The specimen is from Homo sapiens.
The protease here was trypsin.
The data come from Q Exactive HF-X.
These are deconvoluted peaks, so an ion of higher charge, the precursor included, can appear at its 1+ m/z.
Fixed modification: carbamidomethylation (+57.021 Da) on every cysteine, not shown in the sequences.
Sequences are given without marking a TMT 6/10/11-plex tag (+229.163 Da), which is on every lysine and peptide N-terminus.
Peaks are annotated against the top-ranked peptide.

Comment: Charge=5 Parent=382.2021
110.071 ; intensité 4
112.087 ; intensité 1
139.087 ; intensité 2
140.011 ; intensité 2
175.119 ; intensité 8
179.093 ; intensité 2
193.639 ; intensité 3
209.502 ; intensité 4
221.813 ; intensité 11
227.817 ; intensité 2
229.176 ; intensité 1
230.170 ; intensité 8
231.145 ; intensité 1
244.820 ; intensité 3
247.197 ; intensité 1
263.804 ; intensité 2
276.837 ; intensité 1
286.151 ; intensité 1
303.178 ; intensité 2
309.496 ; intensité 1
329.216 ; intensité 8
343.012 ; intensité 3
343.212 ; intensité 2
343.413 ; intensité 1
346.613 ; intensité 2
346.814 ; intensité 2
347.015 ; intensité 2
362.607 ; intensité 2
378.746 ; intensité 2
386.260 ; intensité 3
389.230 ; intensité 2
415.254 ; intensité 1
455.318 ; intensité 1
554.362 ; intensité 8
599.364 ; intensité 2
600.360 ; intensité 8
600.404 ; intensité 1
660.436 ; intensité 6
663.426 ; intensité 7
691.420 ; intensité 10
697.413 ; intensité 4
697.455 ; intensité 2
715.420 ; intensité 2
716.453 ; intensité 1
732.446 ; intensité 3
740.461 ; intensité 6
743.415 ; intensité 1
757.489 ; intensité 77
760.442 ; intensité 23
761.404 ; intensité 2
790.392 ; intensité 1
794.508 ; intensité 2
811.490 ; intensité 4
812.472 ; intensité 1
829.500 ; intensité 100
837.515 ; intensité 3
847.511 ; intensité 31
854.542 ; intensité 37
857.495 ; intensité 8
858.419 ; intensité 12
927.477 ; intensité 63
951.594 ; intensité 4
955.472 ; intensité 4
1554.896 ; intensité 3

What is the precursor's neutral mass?
In daltons, 1905.974, from (m/z − 1.00728) × 5.

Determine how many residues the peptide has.
Number of residues: 11.

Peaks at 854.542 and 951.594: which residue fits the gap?
The residue matching the gap of 97.052 is proline (P), residue mass 97.053.

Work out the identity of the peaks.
{"175.119": "y1", "303.178": "y2", "660.436": "y3", "757.489": "y4", "854.542": "y5", "951.594": "y6", "193.639": "b1(2+)", "263.804": "b4(3+)", "286.151": "y2-NH3", "740.461": "y4-NH3", "837.515": "y5-NH3", "554.362": "b3-H3PO4", "691.420": "b4-H3PO4", "858.419": "b5-H3PO4", "955.472": "b6-H3PO4", "362.607": "prec-H3PO4(5+)", "110.071": "Imm-H", "112.087": "Imm-R-NH3", "230.170": "whole tag"}

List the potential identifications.
1. RVS(+79.97)HS(+79.97)PPPKQR, probability 0.99

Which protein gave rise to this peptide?
Serine/arginine repetitive matrix protein 1 (SRRM1, Q8IYB3), residues 634 to 644.